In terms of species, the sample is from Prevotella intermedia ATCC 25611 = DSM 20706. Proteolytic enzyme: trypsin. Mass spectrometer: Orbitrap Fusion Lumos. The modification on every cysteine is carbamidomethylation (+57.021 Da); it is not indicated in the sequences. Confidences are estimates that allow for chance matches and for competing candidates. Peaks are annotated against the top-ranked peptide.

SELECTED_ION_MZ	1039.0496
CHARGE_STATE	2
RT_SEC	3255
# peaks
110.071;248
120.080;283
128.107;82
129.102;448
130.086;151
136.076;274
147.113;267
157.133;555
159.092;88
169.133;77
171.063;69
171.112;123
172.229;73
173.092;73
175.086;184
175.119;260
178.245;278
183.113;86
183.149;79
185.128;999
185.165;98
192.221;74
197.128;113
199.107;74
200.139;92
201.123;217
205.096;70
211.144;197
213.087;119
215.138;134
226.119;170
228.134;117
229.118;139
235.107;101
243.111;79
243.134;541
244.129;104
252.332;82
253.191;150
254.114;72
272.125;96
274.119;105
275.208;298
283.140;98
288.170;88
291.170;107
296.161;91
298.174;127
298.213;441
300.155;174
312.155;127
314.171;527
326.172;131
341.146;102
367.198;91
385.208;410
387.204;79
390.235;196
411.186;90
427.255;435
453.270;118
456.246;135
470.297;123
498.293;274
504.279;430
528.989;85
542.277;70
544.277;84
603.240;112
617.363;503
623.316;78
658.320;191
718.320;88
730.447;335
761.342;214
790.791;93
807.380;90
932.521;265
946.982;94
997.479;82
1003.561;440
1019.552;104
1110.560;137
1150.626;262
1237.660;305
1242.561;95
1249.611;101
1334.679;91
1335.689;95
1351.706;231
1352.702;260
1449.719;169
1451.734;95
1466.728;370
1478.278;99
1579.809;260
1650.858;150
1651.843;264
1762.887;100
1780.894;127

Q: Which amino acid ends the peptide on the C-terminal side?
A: K (lysine).

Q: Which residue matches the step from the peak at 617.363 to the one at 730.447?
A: A residue mass of 113.084, that of leucine or isoleucine (L/I), matches the observed gap of 113.084.

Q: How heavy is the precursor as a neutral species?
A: 2076.085 Da; that is (m/z − 1.00728) times 2.

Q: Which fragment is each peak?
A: 147.113: y1 | 275.208: y2 | 390.235: y3 | 504.279: y4 | 617.363: y5 | 730.447: y6 | 932.521: y7 | 1003.561: y8 | 1150.626: y9 | 1237.660: y10 | 1351.706: y11 | 1466.728: y12 | 1579.809: y13 | 1650.858: y14 | 185.128: b2 | 298.213: b3 | 427.255: b4 | 498.293: b5 | 129.102: y1-H2O | 130.086: y1-NH3 | 1334.679: y11-NH3 | 157.133: a2 | 470.297: a5 | 200.139: internal-LN-CO | 201.123: internal-LD-CO | 215.138: internal-IE-CO | 228.134: internal-LN | 229.118: internal-LD | 235.107: internal-SF | 243.134: internal-IE | 244.129: internal-DK | 274.119: internal-AW[Oxidation] | 296.161: internal-IEA-H2O | 300.155: internal-ALD | 314.171: internal-IEA | 387.204: internal-AW[Oxidation]L | 456.246: internal-LLND | 120.080: immonium F | 159.092: immonium W | 1335.689: y11-NH3 isotope | 1352.702: y11 isotope

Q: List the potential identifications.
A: AIIEALDNSFAW[Oxidation]LLNDKK
Confidence in the match: good, 90%

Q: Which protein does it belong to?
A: Glucose-6-phosphate isomerase (pgi, A0A2G9IE43), residues 90 to 107.

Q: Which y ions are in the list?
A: y1, y2, y3, y4, y5, y6, y7, y8, y9, y10, y11, y12, y13 and y14.